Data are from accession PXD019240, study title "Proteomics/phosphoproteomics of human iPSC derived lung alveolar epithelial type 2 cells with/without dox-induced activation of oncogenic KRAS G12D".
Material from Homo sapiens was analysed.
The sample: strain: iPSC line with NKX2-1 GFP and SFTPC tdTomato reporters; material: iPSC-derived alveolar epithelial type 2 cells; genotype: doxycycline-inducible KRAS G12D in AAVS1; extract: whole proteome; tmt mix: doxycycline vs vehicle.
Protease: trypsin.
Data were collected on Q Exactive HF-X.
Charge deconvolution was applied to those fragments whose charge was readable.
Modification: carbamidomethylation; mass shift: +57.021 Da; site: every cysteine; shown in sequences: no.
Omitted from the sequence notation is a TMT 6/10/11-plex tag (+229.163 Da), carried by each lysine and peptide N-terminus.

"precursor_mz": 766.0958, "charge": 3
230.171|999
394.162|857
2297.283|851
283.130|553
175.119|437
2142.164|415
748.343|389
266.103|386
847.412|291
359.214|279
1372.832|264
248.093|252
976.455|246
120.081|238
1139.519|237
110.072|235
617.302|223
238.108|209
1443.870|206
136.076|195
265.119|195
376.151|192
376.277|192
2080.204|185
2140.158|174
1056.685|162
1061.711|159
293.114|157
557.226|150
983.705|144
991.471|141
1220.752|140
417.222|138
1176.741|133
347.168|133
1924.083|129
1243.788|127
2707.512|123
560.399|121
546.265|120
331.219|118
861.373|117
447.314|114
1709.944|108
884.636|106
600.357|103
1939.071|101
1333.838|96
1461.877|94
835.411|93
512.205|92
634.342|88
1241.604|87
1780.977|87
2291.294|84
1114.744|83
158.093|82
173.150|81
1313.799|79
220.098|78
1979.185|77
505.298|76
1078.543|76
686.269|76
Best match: EIGAVKYLECSALTQR [90%]
Molecular formula: C95[13C]8H172N24[15N]2O30S; Theoretical neutral mass: 2295.2662 Da; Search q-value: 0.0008; Source protein: Ras-related C3 botulinum toxin substrate 1 (RAC1, P63000); Protein positions: 148-163; Order not shown by the fragments: I2-A4, V5-K6, Y7-E9, C10-Q15
Fragment assignments:
230.171|999 (cleaved tag)
394.162|857 (?)
2297.283|851 (?)
283.130|553 (?)
175.119|437 (y1)
2142.164|415 (?)
748.343|389 (?)
266.103|386 (?)
847.412|291 (?)
359.214|279 (b1)
1372.832|264 (?)
248.093|252 (?)
976.455|246 (?)
120.081|238 (?)
1139.519|237 (?)
110.072|235 (?)
617.302|223 (?)
238.108|209 (?)
1443.870|206 (b9-H2O)
136.076|195 (Y immonium)
265.119|195 (?)
376.151|192 (?)
376.277|192 (?)
2080.204|185 (?)
2140.158|174 (?)
1056.685|162 (b6)
1061.711|159 (?)
293.114|157 (?)
557.226|150 (?)
983.705|144 (?)
991.471|141 (?)
1220.752|140 (?)
417.222|138 (?)
1176.741|133 (?)
347.168|133 (?)
1924.083|129 (?)
1243.788|127 (?)
2707.512|123 (?)
560.399|121 (?)
546.265|120 (?)
331.219|118 (a1)
861.373|117 (?)
447.314|114 (?)
1709.944|108 (?)
884.636|106 (?)
600.357|103 (b4)
1939.071|101 (?)
1333.838|96 (?)
1461.877|94 (b9)
835.411|93 (y7)
512.205|92 (?)
634.342|88 (?)
1241.604|87 (?)
1780.977|87 (?)
2291.294|84 (?)
1114.744|83 (?)
158.093|82 (y1-NH3)
173.150|81 (?)
1313.799|79 (?)
220.098|78 (?)
1979.185|77 (?)
505.298|76 (?)
1078.543|76 (?)
686.269|76 (?)